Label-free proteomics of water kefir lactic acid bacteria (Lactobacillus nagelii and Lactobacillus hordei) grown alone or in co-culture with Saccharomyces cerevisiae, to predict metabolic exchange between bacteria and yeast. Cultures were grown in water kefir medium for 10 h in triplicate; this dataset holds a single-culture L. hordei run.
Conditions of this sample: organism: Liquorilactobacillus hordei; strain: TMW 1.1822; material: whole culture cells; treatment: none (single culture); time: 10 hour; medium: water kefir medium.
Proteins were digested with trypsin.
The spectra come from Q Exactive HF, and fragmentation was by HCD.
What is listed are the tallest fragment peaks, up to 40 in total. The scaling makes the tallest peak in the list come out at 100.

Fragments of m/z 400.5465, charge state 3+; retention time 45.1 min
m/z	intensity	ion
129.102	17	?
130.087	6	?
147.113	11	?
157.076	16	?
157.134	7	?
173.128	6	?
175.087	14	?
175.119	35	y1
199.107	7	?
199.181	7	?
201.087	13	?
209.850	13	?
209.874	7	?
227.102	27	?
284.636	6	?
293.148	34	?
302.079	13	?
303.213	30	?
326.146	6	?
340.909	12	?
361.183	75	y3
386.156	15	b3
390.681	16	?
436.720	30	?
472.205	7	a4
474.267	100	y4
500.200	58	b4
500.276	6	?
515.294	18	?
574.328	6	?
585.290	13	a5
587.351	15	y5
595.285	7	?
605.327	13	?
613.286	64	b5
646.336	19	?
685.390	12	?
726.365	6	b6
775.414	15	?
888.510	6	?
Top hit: [Gln->pyro-Glu]-QHHNLLIGER
Match confidence: 99%
Next best: nothing close
Mods: cyclisation to pyroglutamate on the N-terminus; Molecular formula: C52H82N18O15; Mass error: -2.5 ppm; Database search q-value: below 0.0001; Order not shown by the fragments: Q1-H3, G8-E9